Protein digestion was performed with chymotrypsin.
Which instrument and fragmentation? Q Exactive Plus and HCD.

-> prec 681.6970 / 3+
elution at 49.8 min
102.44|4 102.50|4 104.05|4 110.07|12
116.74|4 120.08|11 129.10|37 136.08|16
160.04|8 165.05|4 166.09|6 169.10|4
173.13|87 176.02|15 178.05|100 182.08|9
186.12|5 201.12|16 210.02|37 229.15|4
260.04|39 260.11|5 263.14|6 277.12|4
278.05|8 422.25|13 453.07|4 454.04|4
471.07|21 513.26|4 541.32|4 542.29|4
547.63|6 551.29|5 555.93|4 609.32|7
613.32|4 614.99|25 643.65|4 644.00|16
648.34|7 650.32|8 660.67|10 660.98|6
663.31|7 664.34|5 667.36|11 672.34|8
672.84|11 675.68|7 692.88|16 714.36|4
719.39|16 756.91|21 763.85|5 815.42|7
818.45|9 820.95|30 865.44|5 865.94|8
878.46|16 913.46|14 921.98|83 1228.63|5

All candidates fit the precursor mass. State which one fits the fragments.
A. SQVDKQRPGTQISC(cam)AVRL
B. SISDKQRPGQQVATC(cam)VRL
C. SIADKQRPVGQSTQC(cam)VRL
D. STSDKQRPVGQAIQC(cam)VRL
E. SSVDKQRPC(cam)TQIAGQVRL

Candidate B. In terms of matched b and y ions, the counts are 2 for A, 11 for B, 2 for C, 0 for D and 0 for E.

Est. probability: 0.99
Peak labels: 173.13 a2, 201.12 b2, 613.32 b11++, 614.99 y16+++, 648.34 y5, 675.68 parent-H2O+++, 692.88 y12++, 719.39 y6, 756.91 y13++, 818.45 y7, 820.95 y14++, 878.46 y15++, 913.46 y16-NH3++, 921.98 y16++, 1228.63 y11